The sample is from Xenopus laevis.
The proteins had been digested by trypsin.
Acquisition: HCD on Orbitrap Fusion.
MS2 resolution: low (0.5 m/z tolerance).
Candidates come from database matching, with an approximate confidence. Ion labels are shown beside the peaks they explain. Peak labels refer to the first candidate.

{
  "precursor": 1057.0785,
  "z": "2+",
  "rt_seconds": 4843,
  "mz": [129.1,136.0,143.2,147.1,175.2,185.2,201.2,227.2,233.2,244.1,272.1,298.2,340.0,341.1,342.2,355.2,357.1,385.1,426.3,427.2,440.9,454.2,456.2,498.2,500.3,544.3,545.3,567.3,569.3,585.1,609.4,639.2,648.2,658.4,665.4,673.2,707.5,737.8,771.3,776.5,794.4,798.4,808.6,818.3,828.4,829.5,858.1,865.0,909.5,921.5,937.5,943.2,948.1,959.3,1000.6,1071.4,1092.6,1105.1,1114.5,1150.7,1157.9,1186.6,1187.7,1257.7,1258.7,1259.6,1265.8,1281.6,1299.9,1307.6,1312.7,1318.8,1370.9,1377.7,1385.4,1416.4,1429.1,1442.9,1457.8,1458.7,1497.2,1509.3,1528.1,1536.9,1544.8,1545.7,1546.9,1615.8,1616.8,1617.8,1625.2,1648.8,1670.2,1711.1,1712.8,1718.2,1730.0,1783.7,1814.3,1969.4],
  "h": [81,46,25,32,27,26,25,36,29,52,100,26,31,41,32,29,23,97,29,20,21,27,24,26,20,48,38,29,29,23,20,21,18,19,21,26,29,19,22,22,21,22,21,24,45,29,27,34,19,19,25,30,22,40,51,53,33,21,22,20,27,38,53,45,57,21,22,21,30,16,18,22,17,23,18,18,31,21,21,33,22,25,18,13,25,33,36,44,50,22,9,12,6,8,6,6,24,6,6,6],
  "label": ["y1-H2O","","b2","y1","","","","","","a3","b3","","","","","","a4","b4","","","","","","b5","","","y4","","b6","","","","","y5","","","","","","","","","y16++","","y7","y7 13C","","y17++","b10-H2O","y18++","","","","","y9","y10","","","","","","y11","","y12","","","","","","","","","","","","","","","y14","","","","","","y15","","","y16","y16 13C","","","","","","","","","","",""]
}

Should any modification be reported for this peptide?
No, none to report.

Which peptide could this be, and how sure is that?
  AAELIASSLADAGDGLIELRK	99%

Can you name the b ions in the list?
b2, b3, b4, b5 and b6.